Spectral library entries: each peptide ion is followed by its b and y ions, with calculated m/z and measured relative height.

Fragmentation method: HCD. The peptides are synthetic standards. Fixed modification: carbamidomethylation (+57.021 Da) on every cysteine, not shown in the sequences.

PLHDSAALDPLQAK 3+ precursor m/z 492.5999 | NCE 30
(147.113,18) [y1]
(211.144,16) [b2]
(218.150,4) [y2]
(232.119,3) [b4++]
(275.635,9) [b5++]
(278.676,36) [y5++]
(311.153,11) [b6++]
(336.190,4) [y6++]
(346.208,8) [y3]
(346.672,10) [b7++]
(459.293,12) [y4]
(460.727,12) [b9++]
(463.230,8) [b4]
(550.262,7) [b5]
(556.345,100) [y5]
(621.299,28) [b6]
(671.372,39) [y6]
(692.336,72) [b7]
(784.456,13) [y7]
(805.420,8) [b8]
(920.447,7) [b9]

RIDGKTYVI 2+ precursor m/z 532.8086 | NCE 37
(132.102,27) [y1]
(231.170,29) [y2]
(336.195,21) [b6++]
(385.219,71) [b3]
(394.234,15) [y3]
(417.727,33) [b7++]
(442.241,21) [b4]
(467.261,8) [b8++]
(570.336,100) [b5]
(671.383,38) [b6]
(834.447,42) [b7]
(933.515,8) [b8]

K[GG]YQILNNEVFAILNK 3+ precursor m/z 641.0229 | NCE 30
(136.074,1) [immonium Y]
(147.113,3) [y1]
(261.156,16) [y2]
(353.218,7) [y6++]
(374.240,21) [y3]
(380.721,2) [b5++]
(402.753,2) [y7++]
(406.208,6) [b2]
(437.743,2) [b6++]
(487.324,17) [y4]
(494.764,14) [b7++]
(534.267,16) [b3]
(558.361,29) [y5]
(559.285,24) [b8++]
(608.820,1) [b9++]
(647.351,36) [b4]
(705.429,100) [y6]
(760.435,25) [b5]
(804.498,47) [y7]
(874.478,15) [b6]
(933.540,10) [y8]
(988.521,8) [b7]
(1047.583,8) [y9]
(1117.564,18) [b8]
(1161.626,6) [y10]
(1216.632,4) [b9]

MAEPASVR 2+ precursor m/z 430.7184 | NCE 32
(175.119,20) [y1]
(203.085,38) [b2]
(265.158,17) [y5++]
(274.187,5) [y2]
(332.127,7) [b3]
(361.219,11) [y3]
(432.257,17) [y4]
(529.309,100) [y5]
(658.352,23) [y6]
(729.389,29) [y7]

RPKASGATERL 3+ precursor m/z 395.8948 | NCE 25
(132.102,3) [y1]
(227.150,20) [b4++]
(254.161,21) [b2]
(259.650,15) [y4++]
(270.666,24) [b5++]
(288.203,7) [y2]
(295.169,7) [y5++]
(299.177,8) [b6++]
(334.696,16) [b7++]
(367.196,10) [y7++]
(382.256,27) [b3]
(385.219,6) [b8++]
(417.246,26) [y3]
(453.293,28) [b4]
(466.762,9) [y9++]
(515.288,9) [y10++]
(518.293,100) [y4]
(527.791,2) [b10++]
(540.325,9) [b5]
(589.330,36) [y5]
(597.347,9) [b6]
(646.352,63) [y6]
(668.384,7) [b7]
(733.384,28) [y7]
(804.421,8) [y8]
(1029.569,2) [y10]

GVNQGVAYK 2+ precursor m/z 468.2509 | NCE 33
(136.074,15) [immonium Y]
(147.113,43) [y1]
(157.097,45) [b2]
(271.140,14) [b3]
(310.176,59) [y2]
(381.213,84) [y3]
(390.206,3) [y7++]
(399.199,19) [b4]
(456.220,1) [b5]
(480.282,19) [y4]
(537.303,100) [y5]
(665.362,22) [y6]
(779.405,90) [y7]

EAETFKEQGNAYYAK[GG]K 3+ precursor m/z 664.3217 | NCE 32
(147.113,9) [y1]
(201.087,20) [b2]
(312.179,3) [y4++]
(330.130,4) [b3]
(389.251,48) [y2]
(393.711,4) [y5++]
(431.177,3) [b4]
(460.288,62) [y3]
(603.275,4) [b11++]
(623.351,100) [y4]
(706.341,4) [b6]
(707.360,18) [y11++]
(780.894,14) [y12++]
(786.414,62) [y5]
(831.418,14) [y13++]
(857.452,27) [y6]
(895.939,11) [y14++]
(931.458,3) [y15++]
(963.442,4) [b8]
(971.495,6) [y7]
(1020.463,4) [b9]
(1028.516,16) [y8]
(1156.575,6) [y9]
(1205.543,5) [b11]
(1285.617,8) [y10]